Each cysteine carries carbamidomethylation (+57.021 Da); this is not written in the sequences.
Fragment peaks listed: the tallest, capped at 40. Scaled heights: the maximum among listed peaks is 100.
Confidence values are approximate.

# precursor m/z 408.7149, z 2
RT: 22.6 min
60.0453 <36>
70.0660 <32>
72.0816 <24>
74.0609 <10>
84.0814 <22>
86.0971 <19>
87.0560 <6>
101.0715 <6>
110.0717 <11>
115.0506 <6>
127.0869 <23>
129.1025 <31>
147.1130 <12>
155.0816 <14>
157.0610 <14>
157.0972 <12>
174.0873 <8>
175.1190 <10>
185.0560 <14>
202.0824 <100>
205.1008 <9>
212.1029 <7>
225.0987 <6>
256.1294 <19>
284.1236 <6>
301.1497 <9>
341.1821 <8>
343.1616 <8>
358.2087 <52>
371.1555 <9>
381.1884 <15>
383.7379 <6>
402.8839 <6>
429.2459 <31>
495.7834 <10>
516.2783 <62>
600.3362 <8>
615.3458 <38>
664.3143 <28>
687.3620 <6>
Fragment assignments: 60.0453 is a1, 70.0660 is imm(P), 72.0816 is imm(V), 84.0814 is imm(K-NH3), 87.0560 is imm(N), 129.1025 is y1-H2O, 147.1130 is y1, 174.0873 is a2, 185.0560 is b2-NH3, 202.0824 is b2, 212.1029 is internal PN, 256.1294 is internal SAP, 284.1236 is b3-NH3, 301.1497 is b3, 341.1821 is y3-NH3, 358.2087 is y3, 371.1555 is b4-NH3, 429.2459 is y4, 516.2783 is y5, 615.3458 is y6
Suggested sequence: SNVSAPNK
How sure: confident
PTMs: none | Monoisotopic mass: 815.4137 Da | Bonds covered: 5 of 7 | Protein: Phosphatidylinositide phosphatase SAC2 (INPP5F, Q9Y2H2) | Precursor neutral mass: 815.415 Da | Residues the ladder does not order: S1-N2, P6-N7

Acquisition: Sample from Homo sapiens. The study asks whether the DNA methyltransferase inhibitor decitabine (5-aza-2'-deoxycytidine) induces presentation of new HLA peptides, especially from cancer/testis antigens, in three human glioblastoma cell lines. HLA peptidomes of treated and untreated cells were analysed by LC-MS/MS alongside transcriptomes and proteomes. The sample: material: glioblastoma cell line cells. Acquired with HCD fragmentation.